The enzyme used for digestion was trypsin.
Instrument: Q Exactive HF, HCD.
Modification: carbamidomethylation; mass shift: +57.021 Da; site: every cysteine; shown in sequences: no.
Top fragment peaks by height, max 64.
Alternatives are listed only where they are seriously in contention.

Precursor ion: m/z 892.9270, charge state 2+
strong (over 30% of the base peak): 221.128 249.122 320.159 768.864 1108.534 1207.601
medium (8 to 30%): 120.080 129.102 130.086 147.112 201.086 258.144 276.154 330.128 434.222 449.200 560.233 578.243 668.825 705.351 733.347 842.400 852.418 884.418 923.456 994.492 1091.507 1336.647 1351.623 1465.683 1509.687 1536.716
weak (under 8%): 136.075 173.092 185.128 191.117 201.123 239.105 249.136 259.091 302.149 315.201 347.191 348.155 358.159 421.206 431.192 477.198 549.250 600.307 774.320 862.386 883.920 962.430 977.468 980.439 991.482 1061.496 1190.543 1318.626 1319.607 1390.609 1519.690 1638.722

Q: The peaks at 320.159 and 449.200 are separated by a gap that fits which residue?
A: A difference of 129.041 is observed; it matches glutamate (E), residue mass 129.043.

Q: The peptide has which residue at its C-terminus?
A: Lysine, symbol K.

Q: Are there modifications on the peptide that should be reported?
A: No reportable modification.

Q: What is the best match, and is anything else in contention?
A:
#1 TFAEEVNAAFRDSAEK, 99%

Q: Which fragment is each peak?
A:
  120.080 F immonium
  129.102 y1-H2O
  130.086 y1-NH3
  147.112 y1
  173.092 int AE-CO
  201.086 int AE
  221.128 a2
  249.122 b2
  258.144 y2-H2O
  259.091 int EE
  276.154 y2
  302.149 b3-H2O
  320.159 b3
  330.128 int AEE
  347.191 y3
  348.155 int FAE
  358.159 int EEV
  421.206 a4
  431.192 b4-H2O
  434.222 y4
  449.200 b4
  477.198 int FAEE
  549.250 y5
  560.233 b5-H2O
  578.243 b5
  668.825 y12++
  705.351 y6
  733.347 y13++
  768.864 y14++
  774.320 b7-NH3
  842.400 y15++
  852.418 y7
  862.386 b8
  883.920 precursor-H2O++
  884.418 precursor-H2O++ iso1
  923.456 y8
  977.468 y9-NH3
  994.492 y9
  1091.507 y10-NH3
  1108.534 y10
  1207.601 y11
  1318.626 y12-H2O
  1319.607 y12-NH3
  1336.647 y12
  1351.623 b12
  1465.683 y13
  1509.687 b14
  1519.690 y14-NH3
  1536.716 y14
  1638.722 b15

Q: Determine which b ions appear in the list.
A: b2, b3, b4, b5, b8, b12, b14 and b15.

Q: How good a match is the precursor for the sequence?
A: theoretical_mz=892.9261; error=+1.0 ppm.